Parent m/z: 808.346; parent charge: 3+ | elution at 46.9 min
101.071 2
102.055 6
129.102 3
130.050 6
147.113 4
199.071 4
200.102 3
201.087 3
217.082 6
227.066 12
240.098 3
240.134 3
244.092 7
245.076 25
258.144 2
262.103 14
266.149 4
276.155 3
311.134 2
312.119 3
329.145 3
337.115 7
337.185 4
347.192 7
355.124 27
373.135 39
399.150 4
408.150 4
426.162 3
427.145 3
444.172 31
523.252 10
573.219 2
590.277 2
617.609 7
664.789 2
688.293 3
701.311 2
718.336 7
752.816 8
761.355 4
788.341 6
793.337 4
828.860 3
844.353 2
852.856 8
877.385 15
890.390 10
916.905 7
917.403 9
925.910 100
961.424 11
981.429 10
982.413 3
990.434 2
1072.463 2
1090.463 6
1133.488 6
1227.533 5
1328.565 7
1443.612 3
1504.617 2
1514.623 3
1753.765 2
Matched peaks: [(147.11, "y1"), (276.16, "y2"), (347.19, "y3"), (590.28, "y5"), (718.34, "y6"), (890.39, "y8"), (961.42, "y9"), (1090.46, "y10"), (1227.53, "y11"), (1328.57, "y12"), (664.79, "y12++"), (1443.61, "y13"), (1514.62, "y14"), (793.34, "y15++"), (828.86, "y16++"), (1753.77, "y17"), (877.39, "y17++"), (925.91, "y18++"), (990.43, "y19++"), (245.08, "b2"), (373.14, "b3"), (444.17, "b4"), (573.22, "b5"), (129.10, "y1-H2O"), (258.14, "y2-H2O"), (701.31, "y6-NH3"), (1072.46, "y10-H2O"), (916.91, "y18-H2O++"), (917.40, "y18-NH3++"), (981.43, "y19-H2O++"), (227.07, "b2-H2O"), (355.12, "b3-H2O"), (426.16, "b4-H2O"), (427.15, "b4-NH3"), (844.35, "b17-H2O++"), (217.08, "a2"), (200.10, "QA internal"), (201.09, "AE internal"), (240.13, "PAA internal"), (244.09, "DQ internal"), (266.15, "PPA internal"), (311.13, "EQA-H2O internal"), (329.15, "EQA internal"), (337.19, "PPAA internal"), (523.25, "PPAAAD internal"), (101.07, "Imm-Q"), (102.06, "Imm-E")]
Proposed peptides:
1) (+27.99)-SEQAEPPAAADTHEAGDQNEAEK 80%
2) other 20%
Neutral mass: 2422.016 Da

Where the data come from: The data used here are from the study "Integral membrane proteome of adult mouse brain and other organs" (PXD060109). Material from Mus musculus was analysed. The proteins were cleaved with trypsin.